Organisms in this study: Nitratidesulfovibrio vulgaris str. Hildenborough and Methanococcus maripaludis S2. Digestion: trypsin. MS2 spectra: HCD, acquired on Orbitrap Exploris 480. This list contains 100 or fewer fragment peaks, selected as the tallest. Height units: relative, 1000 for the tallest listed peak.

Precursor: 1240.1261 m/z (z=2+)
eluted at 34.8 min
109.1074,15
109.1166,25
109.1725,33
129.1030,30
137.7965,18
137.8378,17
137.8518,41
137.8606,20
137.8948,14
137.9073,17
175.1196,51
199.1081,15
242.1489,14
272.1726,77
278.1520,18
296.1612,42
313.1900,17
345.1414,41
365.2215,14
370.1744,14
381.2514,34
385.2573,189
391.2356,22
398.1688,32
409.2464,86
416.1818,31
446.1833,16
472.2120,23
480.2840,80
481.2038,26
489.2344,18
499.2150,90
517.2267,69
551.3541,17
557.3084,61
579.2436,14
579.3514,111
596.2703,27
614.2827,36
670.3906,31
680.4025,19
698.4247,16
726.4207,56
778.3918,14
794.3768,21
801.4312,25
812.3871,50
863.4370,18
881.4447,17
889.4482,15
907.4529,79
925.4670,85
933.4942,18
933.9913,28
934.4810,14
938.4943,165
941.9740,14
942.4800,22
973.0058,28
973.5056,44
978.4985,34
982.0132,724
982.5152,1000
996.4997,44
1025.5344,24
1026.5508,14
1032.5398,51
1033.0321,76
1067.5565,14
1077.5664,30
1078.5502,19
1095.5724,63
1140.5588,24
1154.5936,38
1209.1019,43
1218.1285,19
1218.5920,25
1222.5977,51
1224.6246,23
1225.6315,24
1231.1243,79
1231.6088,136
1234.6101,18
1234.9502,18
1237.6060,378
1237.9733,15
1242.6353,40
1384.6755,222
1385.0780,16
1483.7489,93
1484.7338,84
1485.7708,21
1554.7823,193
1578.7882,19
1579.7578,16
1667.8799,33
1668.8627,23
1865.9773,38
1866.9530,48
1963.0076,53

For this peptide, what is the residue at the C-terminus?
R, that is, arginine.

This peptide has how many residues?
24 amino acid residues.

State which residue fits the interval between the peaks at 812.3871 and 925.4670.
With a residue mass of 113.0841, leucine or isoleucine (L/I) matches the gap of 113.0799.

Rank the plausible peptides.
1. ATGGETPPTIAVFPSDHMLGDIPR: 99%

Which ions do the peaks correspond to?
175.1196 [y1], 199.1081 [TP internal], 272.1726 [y2], 278.1520 [TPP-18 internal], 296.1612 [TPP internal], 345.1414 [TGGE internal], 385.2573 [y3], 398.1688 [b5-18], 409.2464 [PPTI internal], 416.1818 [b5], 480.2840 [PPTIA internal], 489.2344 [a6], 499.2150 [b6-18], 517.2267 [b6], 557.3084 [y5], 579.3514 [PPTIAV internal], 596.2703 [b7-18], 614.2827 [b7], 670.3906 [y6], 794.3768 [b9-18], 801.4312 [y7], 812.3871 [b9], 907.4529 [b10-18], 925.4670 [b10], 933.4942 [y17^2+], 933.9913 [y17^2+ isotope], 938.4943 [y8], 973.0058 [y18-18^2+], 973.5056 [y18-17^2+], 978.4985 [b11-18], 982.0132 [y18^2+], 982.5152 [y18^2+ isotope], 996.4997 [b11], 1032.5398 [y19^2+], 1077.5664 [b12-18], 1095.5724 [b12], 1140.5588 [y10], 1224.6246 [b13-18], 1225.6315 [b13-18 isotope], 1231.1243 [precursor-18^2+], 1231.6088 [precursor-17^2+], 1237.6060 [y11], 1242.6353 [b13], 1384.6755 [y12], 1483.7489 [y13], 1554.7823 [y14], 1667.8799 [y15], 1865.9773 [y17], 1963.0076 [y18]

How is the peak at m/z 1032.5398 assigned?
The peak at m/z 1032.5398 is the ion y19^2+, which here means the last 19 residues (TPPTIAVFPSDHMLGDIPR), charge 2+.

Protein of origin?
mannose-1-phosphate guanylyltransferase (DVU_0697, Q72E81, Nitratidesulfovibrio vulgaris), residues 109 to 132.

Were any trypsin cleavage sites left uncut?
It has none.